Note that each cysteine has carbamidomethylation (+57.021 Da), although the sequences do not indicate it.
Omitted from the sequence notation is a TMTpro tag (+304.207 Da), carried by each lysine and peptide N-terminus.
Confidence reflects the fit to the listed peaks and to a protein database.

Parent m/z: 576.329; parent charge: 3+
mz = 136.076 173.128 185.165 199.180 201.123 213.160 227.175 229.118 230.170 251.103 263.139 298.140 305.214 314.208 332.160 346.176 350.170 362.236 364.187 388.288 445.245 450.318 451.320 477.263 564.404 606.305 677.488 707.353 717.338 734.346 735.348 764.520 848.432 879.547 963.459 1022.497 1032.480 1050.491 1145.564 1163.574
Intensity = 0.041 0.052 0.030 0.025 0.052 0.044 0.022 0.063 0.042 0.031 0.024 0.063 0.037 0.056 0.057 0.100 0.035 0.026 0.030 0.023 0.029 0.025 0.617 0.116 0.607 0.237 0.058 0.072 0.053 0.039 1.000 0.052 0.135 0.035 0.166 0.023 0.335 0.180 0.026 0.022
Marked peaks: y1 +K (451.320) | y2 +I (564.404) | y3 +L (677.488) | y4 +S (764.520) | y5 +D (879.547) | b1 +G (362.236) | b2 +D (477.263) | b3 +E (606.305) | b4 +E (735.348) | b5 +L (848.432) | b6 +D (963.459) | b7 +S (1050.491) | b8 +L (1163.574) | b4-H2O (717.338) | b7-H2O (1032.480) | b8-H2O (1145.564) | a4 (707.353) | a7 (1022.497) | int(SL-CO) (173.128) | int(LI-CO) (199.180) | int(SL) (201.123) | int(LI) (227.175) | int(LD) (229.118) | int(SLI) (314.208) | intact tag (305.214)
Candidate peptides: {"GDEELDSLIK": "99%"}
Modified residues: only the fixed ones
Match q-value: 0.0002

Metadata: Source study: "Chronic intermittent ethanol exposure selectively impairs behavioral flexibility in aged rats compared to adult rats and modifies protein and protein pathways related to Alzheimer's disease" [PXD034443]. Sample source (organism): Rattus norvegicus. Experimental condition: material: hippocampus; time: young adult (8 weeks old at start); tmt mix: ethanol gavage and water gavage rats; fraction: 16. For digestion, trypsin was used. MS used: Q Exactive HF.